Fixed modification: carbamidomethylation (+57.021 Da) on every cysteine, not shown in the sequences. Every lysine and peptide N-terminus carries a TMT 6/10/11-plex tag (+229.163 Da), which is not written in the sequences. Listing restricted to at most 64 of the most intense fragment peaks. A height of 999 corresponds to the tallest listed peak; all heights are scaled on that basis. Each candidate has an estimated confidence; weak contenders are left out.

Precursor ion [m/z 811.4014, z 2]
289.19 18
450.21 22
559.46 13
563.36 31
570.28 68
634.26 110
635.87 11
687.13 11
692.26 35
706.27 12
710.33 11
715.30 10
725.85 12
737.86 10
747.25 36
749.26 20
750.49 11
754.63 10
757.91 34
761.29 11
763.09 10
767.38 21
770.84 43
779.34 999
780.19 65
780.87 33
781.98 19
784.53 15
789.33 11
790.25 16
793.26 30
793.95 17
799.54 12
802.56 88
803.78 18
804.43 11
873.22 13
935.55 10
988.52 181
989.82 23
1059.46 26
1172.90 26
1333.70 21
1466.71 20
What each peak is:
450.21,y3+
563.36,y4+
634.26,y5+
988.52,b6+
1059.46,b7+
802.56,p-H2O++
Matches:
  SNQQWDALM(+15.99)QR, probability 0.99
PTMs: oxidation on M9
Theoretical neutral mass: 1620.7881 Da
Cleavages seen: 3 of 10
Protein: transketolase (PAPYR_458, A0ABQ8UYJ8)
Taxon: Paratrimastix pyriformis
Neutral mass: 1620.788 Da

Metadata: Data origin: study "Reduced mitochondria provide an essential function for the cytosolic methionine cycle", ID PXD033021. The sample under study is from Paratrimastix pyriformis. Proteins were proteolysed with trypsin. The mass spectrometer used was Orbitrap Fusion, with CID as the fragmentation method. Expect fragment mass errors of up to 0.5 m/z.